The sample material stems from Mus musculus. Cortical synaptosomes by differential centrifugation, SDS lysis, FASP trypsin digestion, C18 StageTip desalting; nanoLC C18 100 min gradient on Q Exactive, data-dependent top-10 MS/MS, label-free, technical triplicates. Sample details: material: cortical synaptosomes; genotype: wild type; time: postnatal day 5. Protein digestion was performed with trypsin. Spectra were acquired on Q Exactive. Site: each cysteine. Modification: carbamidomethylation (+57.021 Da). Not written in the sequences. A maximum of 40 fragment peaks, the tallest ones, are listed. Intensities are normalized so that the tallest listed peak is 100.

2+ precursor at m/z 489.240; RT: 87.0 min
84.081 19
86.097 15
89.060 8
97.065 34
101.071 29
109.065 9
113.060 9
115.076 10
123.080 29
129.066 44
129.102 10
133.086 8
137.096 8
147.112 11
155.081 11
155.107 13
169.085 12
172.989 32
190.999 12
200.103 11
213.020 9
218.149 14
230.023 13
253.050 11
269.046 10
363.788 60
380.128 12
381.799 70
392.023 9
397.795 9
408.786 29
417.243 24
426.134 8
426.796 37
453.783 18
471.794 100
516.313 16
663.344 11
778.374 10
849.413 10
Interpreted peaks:
84.08  K-NH3 immonium
101.07  a2
129.07  b2
129.10  y1-H2O
147.11  y1
200.10  b3
218.15  y2
417.24  y4
516.31  y5
663.34  y6
778.37  y7
849.41  y8
Suggested sequence: GAADM(ox)VAQAK (confidence 99%)
Intensity explained: 26%
Backbone bonds with an ion: 7 of 9
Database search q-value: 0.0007
From protein: Dihydropyrimidinase-related protein 4 (Dpysl4, O35098)
Stretches of unproven order: G1-A2, A7-Q8